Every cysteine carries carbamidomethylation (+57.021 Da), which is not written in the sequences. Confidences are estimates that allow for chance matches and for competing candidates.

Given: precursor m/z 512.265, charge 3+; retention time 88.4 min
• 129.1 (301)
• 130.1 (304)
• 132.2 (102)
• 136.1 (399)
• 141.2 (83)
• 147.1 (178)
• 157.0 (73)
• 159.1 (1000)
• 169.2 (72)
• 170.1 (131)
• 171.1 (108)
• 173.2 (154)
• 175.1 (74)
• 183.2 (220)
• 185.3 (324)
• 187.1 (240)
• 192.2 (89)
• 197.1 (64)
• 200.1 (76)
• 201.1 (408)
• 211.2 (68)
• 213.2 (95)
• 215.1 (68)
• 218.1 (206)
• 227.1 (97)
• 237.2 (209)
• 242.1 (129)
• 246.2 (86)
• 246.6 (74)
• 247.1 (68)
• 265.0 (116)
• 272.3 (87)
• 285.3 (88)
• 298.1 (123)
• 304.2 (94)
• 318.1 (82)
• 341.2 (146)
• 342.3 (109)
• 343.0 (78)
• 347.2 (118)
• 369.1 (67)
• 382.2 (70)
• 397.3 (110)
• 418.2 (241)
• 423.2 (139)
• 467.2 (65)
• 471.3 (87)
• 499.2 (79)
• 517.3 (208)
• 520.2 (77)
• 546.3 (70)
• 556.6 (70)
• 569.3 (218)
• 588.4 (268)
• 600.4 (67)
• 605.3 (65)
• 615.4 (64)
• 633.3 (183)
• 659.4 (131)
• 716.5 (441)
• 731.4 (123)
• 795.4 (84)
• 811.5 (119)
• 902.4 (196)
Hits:
1) YTASPLWGAAVAEAK | 99%
Explained intensity: 55%
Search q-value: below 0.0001
Precursor neutral mass: 1533.773 Da
Annotated peaks: 159.1 immonium W | 716.5 y8 | 201.1 y2-17 | 136.1 immonium Y | 130.1 y1-17 | 129.1 y1-18 | 588.4 y6 | 418.2 y4 | 237.2 a2 | 517.3 y5 | 218.1 y2 | 902.4 y9 | 633.3 b6 | 147.1 y1 | 423.2 b4 | 659.4 y7 or b13^2 | 347.2 y3 | 265.0 b2 | 318.1 b3-18 | 520.2 b5 | 200.1 y2-18 | 600.4 y12^2 | 615.4 b6-18

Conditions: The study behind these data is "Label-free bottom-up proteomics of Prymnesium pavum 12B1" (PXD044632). Sample species: Prymnesium parvum. The sample: strain: 12B1; material: lyophilized cell pellet; extract: tryptic peptides (urea/SDS lysate). The peptides result from digestion with trypsin. Fragment spectra were generated by HCD and measured on Orbitrap Fusion. Fragments were measured at unit resolution, so match them within 0.5 m/z.